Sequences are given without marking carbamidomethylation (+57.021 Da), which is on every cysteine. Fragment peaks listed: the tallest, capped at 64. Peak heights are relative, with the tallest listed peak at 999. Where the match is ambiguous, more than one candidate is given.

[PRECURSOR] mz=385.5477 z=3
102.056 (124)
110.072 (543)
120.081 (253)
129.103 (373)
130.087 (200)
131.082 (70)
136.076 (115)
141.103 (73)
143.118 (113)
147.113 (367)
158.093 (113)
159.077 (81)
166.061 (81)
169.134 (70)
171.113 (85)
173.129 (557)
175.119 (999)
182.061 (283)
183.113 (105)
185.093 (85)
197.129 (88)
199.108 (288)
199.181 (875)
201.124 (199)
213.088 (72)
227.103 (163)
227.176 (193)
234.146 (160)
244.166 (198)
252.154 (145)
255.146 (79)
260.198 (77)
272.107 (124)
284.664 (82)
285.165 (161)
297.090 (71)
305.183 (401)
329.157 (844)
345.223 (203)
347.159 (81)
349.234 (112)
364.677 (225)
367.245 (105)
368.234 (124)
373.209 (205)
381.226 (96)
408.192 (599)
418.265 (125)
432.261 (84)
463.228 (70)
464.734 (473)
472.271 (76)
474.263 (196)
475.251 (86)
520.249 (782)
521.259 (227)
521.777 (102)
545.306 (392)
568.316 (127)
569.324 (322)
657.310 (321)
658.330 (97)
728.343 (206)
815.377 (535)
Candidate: ILISAHGNSSR
Match probability: 99%
Theoretical neutral mass: 1153.6204 Da; Precursor error: +0.8 ppm; Share of listed intensity explained: 52%; Bond coverage: 7 of 10; Neutral mass: 1153.621 Da
Peak labels: 110.072 [immonium H] | 131.082 [internal SA-CO] | 158.093 [y1-NH3] | 159.077 [internal SA] | 173.129 [internal IS-CO] | 175.119 [y1] | 183.113 [internal IS-H2O] | 199.181 [a2] | 201.124 [internal IS] | 227.176 [b2] | 329.157 [y6^2] | 364.677 [y7^2] | 408.192 [y8^2] | 463.228 [y4] | 464.734 [y9^2] | 520.249 [y5] | 657.310 [y6] | 728.343 [y7] | 815.377 [y8]

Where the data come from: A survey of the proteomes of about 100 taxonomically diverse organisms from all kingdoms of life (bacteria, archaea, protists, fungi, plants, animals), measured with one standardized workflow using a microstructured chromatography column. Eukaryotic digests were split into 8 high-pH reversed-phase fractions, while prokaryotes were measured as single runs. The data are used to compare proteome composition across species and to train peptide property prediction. Sample conditions: organism: Gallus gallus; fraction: high-pH fraction 7. Cleaved with trypsin. Instrument: Q Exactive; fragmentation: HCD.